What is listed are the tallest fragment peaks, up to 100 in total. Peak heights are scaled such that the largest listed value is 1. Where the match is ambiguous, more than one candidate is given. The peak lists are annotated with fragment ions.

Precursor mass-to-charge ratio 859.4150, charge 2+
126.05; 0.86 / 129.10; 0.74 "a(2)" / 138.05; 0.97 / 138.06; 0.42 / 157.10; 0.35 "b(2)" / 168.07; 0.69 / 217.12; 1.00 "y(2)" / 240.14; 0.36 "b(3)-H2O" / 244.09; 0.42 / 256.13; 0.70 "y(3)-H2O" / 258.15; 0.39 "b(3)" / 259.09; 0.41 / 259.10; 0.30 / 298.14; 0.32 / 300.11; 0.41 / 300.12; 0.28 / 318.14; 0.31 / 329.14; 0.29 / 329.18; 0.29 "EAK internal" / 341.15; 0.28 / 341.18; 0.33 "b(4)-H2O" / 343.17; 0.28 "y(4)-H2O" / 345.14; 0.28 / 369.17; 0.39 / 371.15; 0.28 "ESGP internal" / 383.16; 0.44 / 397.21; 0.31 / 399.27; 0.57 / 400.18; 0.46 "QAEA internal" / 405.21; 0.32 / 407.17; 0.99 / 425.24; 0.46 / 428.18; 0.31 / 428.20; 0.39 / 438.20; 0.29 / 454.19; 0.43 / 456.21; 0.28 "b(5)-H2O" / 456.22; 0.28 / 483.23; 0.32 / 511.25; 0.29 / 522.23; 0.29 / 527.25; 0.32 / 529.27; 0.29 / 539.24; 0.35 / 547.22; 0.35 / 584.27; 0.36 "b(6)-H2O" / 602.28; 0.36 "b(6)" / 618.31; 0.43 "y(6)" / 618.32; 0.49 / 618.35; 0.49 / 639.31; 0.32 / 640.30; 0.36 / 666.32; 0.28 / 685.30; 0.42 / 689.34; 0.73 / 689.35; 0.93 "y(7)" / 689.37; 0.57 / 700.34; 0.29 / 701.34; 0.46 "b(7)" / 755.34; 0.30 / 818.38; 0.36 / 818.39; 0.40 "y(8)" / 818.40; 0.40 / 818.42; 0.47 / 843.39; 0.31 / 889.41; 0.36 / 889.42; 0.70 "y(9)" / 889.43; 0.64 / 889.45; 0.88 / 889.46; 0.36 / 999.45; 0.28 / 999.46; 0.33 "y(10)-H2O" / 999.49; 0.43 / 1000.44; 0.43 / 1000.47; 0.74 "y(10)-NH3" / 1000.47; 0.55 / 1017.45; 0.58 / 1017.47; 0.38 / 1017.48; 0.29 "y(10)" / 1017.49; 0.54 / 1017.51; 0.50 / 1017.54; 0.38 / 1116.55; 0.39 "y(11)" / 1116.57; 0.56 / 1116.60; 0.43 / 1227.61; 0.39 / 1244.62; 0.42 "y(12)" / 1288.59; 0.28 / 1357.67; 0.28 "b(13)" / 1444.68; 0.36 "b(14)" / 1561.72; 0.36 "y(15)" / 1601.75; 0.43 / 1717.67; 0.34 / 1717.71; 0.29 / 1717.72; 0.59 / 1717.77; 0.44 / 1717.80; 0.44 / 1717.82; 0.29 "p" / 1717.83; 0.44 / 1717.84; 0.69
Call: GVTTDQVQAEAKESGPT
Probability: 0.99
Elemental formula: C70H116N20O30
Precursor mass error: -0.7 ppm
Matched intensity: 29%
Backbone bonds with an ion: 12 of 16
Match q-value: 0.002
Precursor neutral mass: 1716.815 Da

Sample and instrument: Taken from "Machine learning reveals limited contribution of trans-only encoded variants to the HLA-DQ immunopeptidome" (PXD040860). In terms of species, the sample is from Homo sapiens. Recorded for this sample: run type: fraction series; strain: IHW09090; material: HLA-homozygous B lymphoblastoid cells; medium: RPMI with 15% fetal bovine serum and sodium pyruvate; extract: HLA-DQ-bound peptides (SPVL3 antibody affinity eluate); fraction: RP-HPLC fraction 16. Prep note: protease digestion skipped. The instrument in this experiment was TripleTOF 5600.